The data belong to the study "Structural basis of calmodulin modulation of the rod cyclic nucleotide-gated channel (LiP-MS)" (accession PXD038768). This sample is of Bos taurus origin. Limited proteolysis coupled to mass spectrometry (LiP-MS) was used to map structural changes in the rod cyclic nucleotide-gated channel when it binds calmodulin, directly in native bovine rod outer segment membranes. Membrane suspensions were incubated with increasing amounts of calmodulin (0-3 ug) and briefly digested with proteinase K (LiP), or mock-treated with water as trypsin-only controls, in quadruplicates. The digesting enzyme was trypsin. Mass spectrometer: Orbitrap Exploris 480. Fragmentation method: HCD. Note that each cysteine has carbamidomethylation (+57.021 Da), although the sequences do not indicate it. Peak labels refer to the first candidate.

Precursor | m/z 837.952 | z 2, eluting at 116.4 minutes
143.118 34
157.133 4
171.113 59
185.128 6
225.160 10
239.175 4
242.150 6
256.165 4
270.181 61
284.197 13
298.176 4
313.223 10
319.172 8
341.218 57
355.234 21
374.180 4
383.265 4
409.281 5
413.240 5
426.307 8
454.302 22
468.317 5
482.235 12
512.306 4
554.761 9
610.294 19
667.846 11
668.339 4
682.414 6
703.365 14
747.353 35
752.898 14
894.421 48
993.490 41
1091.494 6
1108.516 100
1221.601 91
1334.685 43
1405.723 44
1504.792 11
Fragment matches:
- y3 +SGR, 319.172
- y4 +Y, 482.235
- y5 +Q, 610.294
- y6 +H, 747.353
- y7 +F, 894.421
- y8 +V, 993.490
- y9 +D, 1108.516
- y9^2, 554.761
- y10 +I, 1221.601
- y11 +L, 1334.685
- y11^2, 667.846
- y12 +A, 1405.723
- y12^2, 703.365
- y13 +V, 1504.792
- y13^2, 752.898
- b2 +AV, 171.113
- b3 +V, 270.181
- b4 +A, 341.218
- b5 +L, 454.302
- b7 +ID, 682.414
- y9-NH3, 1091.494
- a2, 143.118
- a4, 313.223
- a5, 426.307
- int(AL-CO), 157.133
- int(AL), 185.128
- int(VAL), 284.197
- int(VVAL), 383.265
- int(ALID), 413.240
Likeliest peptide: AVVALIDVFHQYSGR
Match confidence: very strong, 99%
Could also be: none found
Modified residues: none; Formula: C77H119N21O21; Matched intensity: 92%; Backbone bonds with an ion: 11 of 14; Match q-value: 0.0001; Source protein: Protein S100-B (S100B, P02638); Organism: Bos taurus; Precursor neutral mass: 1673.889 Da; Stretches of unproven order: A1-V2, S13-R15